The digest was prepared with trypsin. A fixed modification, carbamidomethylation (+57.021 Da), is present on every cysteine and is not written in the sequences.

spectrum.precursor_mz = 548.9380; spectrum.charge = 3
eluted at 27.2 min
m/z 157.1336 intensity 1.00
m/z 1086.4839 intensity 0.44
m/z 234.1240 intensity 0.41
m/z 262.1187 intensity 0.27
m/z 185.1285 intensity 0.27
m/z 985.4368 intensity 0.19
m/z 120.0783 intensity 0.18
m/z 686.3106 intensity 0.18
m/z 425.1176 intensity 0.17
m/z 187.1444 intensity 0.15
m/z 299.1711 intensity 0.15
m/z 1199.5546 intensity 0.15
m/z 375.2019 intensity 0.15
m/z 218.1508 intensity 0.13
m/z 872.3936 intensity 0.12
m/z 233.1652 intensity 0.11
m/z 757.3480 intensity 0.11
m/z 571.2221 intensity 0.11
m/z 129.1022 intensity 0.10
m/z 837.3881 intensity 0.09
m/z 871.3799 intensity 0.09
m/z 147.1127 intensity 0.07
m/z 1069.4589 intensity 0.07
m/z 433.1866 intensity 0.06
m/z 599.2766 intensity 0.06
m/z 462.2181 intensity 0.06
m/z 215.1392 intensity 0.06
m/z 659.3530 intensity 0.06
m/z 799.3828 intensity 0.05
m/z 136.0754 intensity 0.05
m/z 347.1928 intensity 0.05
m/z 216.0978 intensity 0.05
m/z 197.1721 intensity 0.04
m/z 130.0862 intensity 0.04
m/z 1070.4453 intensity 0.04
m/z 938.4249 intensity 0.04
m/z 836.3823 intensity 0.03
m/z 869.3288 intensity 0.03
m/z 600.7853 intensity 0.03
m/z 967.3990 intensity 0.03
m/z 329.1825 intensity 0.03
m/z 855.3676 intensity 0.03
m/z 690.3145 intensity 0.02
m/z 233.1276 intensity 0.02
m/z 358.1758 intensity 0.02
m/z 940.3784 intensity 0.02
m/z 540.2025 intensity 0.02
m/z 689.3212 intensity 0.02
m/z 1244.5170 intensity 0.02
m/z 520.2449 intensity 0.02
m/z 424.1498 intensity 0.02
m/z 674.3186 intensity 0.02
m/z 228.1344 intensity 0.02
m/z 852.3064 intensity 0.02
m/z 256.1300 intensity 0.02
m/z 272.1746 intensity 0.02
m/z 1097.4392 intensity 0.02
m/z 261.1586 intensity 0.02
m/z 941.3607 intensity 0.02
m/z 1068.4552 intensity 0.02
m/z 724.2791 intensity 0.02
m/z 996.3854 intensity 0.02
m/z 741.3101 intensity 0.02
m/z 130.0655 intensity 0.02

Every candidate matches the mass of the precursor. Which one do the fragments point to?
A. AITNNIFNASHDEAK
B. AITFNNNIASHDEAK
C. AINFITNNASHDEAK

C, namely AINFITNNASHDEAK. Matches (b and y ions) = 9 for A, 8 for B and 13 for C.

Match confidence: confident, 99%
What each peak is: y1 at 147.1127, y2 at 218.1508, y3 at 347.1928, y4 at 462.2181, y5 at 599.2766, y6 at 686.3106, y7 at 757.3480, y8 at 871.3799, y9 at 985.4368, y10 at 1086.4839, y11 at 1199.5546, b2 at 185.1285, b3 at 299.1711, y1-18 at 129.1022, y1-17 at 130.0862, y3-18 at 329.1825, y10-18 at 1068.4552, y10-17 at 1069.4589, a2 at 157.1336, int. IT-28 at 187.1444, int. IT at 215.1392, int. TN at 216.0978, int. IN at 228.1344, int. FI-28 at 233.1652, int. NF-28 at 234.1240, int. FI at 261.1586, int. NF at 262.1187, int. INF at 375.2019, F immonium at 120.0783